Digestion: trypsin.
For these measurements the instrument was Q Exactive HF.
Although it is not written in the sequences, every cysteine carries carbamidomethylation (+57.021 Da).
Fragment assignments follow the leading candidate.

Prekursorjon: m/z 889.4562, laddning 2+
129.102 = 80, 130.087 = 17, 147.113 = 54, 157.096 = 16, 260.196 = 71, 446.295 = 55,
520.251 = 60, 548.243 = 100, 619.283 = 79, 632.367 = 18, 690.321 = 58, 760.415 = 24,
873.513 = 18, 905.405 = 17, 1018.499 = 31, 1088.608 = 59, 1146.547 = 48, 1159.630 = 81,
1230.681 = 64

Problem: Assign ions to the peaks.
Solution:
m/z 147.113: y1
m/z 260.196: y2
m/z 446.295: y4
m/z 632.367: y6
m/z 760.415: y8
m/z 873.513: y9
m/z 1088.608: y11
m/z 1159.630: y12
m/z 1230.681: y13
m/z 548.243: b5
m/z 619.283: b6
m/z 690.321: b7
m/z 905.405: b9
m/z 1018.499: b10
m/z 1146.547: b12
m/z 129.102: y1-H2O
m/z 130.087: y1-NH3
m/z 520.251: a5

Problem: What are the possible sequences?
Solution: (-17.03)-QAIDHAASQLGAGESVIK - 0.99

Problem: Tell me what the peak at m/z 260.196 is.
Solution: m/z 260.196 = y2; the last 2 residues (IK), charge 1+.